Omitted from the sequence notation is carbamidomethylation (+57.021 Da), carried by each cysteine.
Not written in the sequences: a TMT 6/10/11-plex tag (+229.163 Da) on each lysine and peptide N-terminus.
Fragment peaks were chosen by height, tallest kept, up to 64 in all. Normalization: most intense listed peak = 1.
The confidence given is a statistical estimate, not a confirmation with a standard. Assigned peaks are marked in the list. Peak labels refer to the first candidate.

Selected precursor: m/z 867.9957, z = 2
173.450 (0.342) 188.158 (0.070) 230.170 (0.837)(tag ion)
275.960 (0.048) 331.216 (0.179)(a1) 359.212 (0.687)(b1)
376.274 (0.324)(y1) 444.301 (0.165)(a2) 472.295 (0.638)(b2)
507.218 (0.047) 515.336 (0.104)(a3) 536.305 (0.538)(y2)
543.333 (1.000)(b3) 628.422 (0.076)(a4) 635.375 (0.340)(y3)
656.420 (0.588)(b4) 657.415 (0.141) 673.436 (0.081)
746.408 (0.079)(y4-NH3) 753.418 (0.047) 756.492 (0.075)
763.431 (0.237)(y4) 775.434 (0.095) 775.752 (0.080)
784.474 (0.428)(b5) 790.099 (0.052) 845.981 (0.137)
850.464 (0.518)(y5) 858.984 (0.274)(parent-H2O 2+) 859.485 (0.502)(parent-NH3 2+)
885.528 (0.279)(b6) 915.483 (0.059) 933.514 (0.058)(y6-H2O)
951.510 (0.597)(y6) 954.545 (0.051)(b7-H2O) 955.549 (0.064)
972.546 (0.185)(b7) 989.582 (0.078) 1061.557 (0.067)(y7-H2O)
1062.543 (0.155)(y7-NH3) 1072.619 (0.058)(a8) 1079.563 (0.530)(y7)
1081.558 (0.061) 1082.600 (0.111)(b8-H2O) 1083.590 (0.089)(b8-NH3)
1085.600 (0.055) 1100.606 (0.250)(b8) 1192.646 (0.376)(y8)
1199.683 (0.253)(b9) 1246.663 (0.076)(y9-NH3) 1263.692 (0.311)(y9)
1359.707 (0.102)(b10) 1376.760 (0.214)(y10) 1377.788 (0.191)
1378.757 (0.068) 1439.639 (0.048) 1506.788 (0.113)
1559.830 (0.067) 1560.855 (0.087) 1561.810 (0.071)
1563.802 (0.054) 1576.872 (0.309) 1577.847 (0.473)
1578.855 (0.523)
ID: ELALQTSQVCK (0.99)
Error: +1.0 ppm; Matched intensity: 76%; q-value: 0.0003; Order taken from the database: none

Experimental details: The sample was obtained from Arabidopsis thaliana. Sample conditions: material: seedling. Proteolysis was carried out with trypsin. How were the spectra acquired? On Q Exactive, using HCD.